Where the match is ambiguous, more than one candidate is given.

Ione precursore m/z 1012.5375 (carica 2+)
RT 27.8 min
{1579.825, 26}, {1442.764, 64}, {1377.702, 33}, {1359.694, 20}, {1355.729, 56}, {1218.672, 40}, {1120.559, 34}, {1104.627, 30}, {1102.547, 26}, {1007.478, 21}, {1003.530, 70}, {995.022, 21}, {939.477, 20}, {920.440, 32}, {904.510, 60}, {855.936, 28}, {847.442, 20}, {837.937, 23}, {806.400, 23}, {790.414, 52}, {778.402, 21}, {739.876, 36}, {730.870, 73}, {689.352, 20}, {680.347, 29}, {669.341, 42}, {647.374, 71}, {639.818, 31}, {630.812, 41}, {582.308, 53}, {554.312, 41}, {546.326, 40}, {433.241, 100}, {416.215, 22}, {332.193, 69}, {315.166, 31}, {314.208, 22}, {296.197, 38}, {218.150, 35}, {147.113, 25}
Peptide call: LSLMHSHNSIGTVTLTNAK
ID confidence: 99%
Mods: none
Error: +4.1 ppm
Intensity explained: 97%
Bond coverage: 15 of 18
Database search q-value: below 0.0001
Protein match: Vitellogenin A (VgA, A0A1L5LBJ0)
Measured neutral mass: 2023.060 Da
Order not fixed by the main ion series: L1-L3, G11-T12
Fragment assignments: 147.113 y1 | 218.150 y2 | 296.197 b3-H2O | 314.208 b3 | 315.166 y3-NH3 | 332.193 y3 | 416.215 y4-NH3 | 433.241 y4 | 546.326 y5 | 554.312 a5 | 582.308 b5 | 630.812 b12-H2O(2+) | 639.818 b12(2+) | 647.374 y6 | 669.341 b6 | 680.347 b13-H2O(2+) | 689.352 b13(2+) | 730.870 b14-H2O(2+) | 739.876 b14(2+) | 778.402 a7 | 790.414 y15(2+) | 806.400 b7 | 837.937 b16-H2O(2+) | 855.936 y16(2+) | 904.510 y9 | 920.440 b8 | 939.477 b18(2+) | 1003.530 precursor-H2O(2+) | 1007.478 b9 | 1102.547 b10-H2O | 1104.627 y11 | 1120.559 b10 | 1218.672 y12 | 1355.729 y13 | 1359.694 b13-H2O | 1377.702 b13 | 1442.764 y14 | 1579.825 y15

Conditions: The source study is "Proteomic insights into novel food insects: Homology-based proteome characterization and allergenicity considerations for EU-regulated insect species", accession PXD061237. Six edible insect species were profiled by nanoflow LC-MS/MS to build homology-based protein databases and detect allergens. The design compares species rather than treatments. Sample details: material: dried whole insect powder. Proteins were subjected to digestion with trypsin. The spectra were recorded on Q Exactive HF.